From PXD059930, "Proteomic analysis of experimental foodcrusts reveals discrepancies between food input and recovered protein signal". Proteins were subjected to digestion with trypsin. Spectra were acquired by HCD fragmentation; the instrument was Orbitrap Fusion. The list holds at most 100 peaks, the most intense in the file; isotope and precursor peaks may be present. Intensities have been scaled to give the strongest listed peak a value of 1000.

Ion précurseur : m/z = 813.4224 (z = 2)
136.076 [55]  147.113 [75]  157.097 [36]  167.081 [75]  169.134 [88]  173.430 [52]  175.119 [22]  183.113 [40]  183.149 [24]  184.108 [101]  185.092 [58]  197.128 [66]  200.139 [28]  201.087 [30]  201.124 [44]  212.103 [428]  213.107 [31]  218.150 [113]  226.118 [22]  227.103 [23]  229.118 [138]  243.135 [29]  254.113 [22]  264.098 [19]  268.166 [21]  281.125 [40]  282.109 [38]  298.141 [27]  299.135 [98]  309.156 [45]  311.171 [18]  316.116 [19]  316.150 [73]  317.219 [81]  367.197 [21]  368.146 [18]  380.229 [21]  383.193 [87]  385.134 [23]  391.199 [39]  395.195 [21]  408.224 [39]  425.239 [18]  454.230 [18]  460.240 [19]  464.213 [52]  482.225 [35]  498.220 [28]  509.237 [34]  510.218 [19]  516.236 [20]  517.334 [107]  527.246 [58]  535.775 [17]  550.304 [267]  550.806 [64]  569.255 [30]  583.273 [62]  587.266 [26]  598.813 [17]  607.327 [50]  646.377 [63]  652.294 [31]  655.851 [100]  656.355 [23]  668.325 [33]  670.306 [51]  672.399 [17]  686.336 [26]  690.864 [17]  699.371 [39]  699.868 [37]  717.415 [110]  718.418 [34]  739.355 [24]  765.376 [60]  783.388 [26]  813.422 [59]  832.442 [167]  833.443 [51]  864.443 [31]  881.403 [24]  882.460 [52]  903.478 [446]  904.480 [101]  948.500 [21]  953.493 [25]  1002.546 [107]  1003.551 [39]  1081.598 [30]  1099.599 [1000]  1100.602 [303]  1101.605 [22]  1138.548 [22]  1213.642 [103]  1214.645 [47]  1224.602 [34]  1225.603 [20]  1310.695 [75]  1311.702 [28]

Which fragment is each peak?
| m/z | ion |
|---|---|
| 147.113 | y(1)+ |
| 218.150 | y(2)+ |
| 317.219 | y(3)+ |
| 517.334 | y(5)+ |
| 646.377 | y(6)+ |
| 717.415 | y(7)+ |
| 832.442 | y(8)+ |
| 903.478 | y(9)+ |
| 1002.546 | y(10)+ |
| 1099.599 | y(11)+ |
| 550.304 | y(11)++ |
| 1213.642 | y(12)+ |
| 607.327 | y(12)++ |
| 1310.695 | y(13)+ |
| 655.851 | y(13)++ |
| 699.371 | y(14)++ |
| 229.118 | b(2)+ |
| 316.150 | b(3)+ |
| 527.246 | b(5)+ |
| 200.139 | y(2)-H2O+ |
| 1081.598 | y(11)-H2O+ |
| 598.813 | y(12)-NH3++ |
| 298.141 | b(3)-H2O+ |
| 395.195 | b(4)-H2O+ |
| 509.237 | b(5)-H2O+ |
| 510.218 | b(5)-NH3+ |
| 201.124 | a(2)+ |
| 813.422 | parent++ |
| 157.097 | int. SP-CO |
| 167.081 | int. SP-H2O |
| 169.134 | int. PV-CO |
| 184.108 | int. PN-CO |
| 185.092 | int. SP |
| 197.128 | int. PV |
| 201.087 | int. AE |
| 212.103 | int. PN |
| 268.166 | int. PVA |
| 281.125 | int. SPN-H2O |
| 299.135 | int. SPN |
| 309.156 | int. PNP |
| 311.171 | int. NPV |
| 316.116 | int. DAE |
| 383.193 | int. PVAD |
| 408.224 | int. PNPV |
| 454.230 | int. PVADA |
| 583.273 | int. PVADAE |
| 213.107 | int. PN M+1 |
| 550.806 | y(11)++ M+1 |
| 656.355 | y(13)++ M+1 |
| 699.868 | y(14)++ M+1 |
| 718.418 | y(7)+ M+1 |
| 833.443 | y(8)+ M+1 |
| 904.480 | y(9)+ M+1 |
| 1003.551 | y(10)+ M+1 |
| 1100.602 | y(11)+ M+1 |
| 1101.605 | y(11)+ M+2 |
| 1214.645 | y(12)+ M+1 |
| 1311.702 | y(13)+ M+1 |

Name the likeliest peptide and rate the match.
LDSPNPVADAESIVAK, probability 0.99

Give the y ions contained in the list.
y1, y2, y3, y5, y6, y7, y8, y9, y10, y11, y12, y13 and y14.

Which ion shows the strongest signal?
The ion observed at m/z 1099.599 is y(11)+. It represents the last 11 residues (PVADAESIVAK), charge 1+.

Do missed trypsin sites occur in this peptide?
Missed sites: 0.